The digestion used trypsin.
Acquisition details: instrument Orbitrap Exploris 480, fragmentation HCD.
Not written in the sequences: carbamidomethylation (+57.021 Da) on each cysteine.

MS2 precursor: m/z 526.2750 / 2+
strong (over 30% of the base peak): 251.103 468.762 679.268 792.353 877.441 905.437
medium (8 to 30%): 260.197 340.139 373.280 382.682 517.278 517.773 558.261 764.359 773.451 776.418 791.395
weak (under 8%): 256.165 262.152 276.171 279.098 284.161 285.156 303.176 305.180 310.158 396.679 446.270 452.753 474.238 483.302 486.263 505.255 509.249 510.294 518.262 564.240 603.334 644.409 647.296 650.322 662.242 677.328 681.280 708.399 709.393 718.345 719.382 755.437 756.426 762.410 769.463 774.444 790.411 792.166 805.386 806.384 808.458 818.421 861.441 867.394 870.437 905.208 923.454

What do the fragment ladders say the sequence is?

Precursor: m/z 526.2750; charge: 2+; neutral mass: 1050.535 Da.

Start at 19.018 (water plus a proton) and follow the y series from the C-terminus:
y2 260.197: +241.179 = possibly K + L/I (order not shown)
y3 373.280: +113.083 = L/I
y5 644.409: +271.129 = possibly D + R (order not shown)
y6 773.451: +129.042 = E
Subtracting the last y ion from MH+: 278.09 = possibly D + Y, or F + M, or M + M(+15.99) (order not shown)

b ions, from the N-terminus, starting at a proton (1.007):
b2 279.098: +278.091 = possibly D + Y, or F + M, or M + M(+15.99) (order not shown)
b4 564.240: +285.142 = possibly E + R, or V + W (order not shown)
b5 679.268: +115.028 = D
b6 792.353: +113.085 = L/I
b7 905.437: +113.084 = L/I
(MH+ - H2O) less the final b ion: 128.10 = K

Given the precursor mass, the b ion at 564.240 and the y ion at 644.409 break bonds that are 156.10 apart: R

Sequence with mass gaps: (278.091 Da)ERDLLK. I and L are not distinguished.

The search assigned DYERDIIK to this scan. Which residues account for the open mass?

The gap of 278.091 is DY, calculated 278.090.
The peptide's calculated mass is 1050.535 Da.

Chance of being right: 0.99
Ions assigned: 251.103 a2, 260.197 y2, 279.098 b2, 340.139 b5²⁺, 373.280 y3, 396.679 b6²⁺, 468.762 y7²⁺, 564.240 b4, 644.409 y5, 662.242 b5-NH3, 679.268 b5, 755.437 y6-H2O, 756.426 y6-NH3, 764.359 a6, 773.451 y6, 792.353 b6, 877.441 a7, 905.437 b7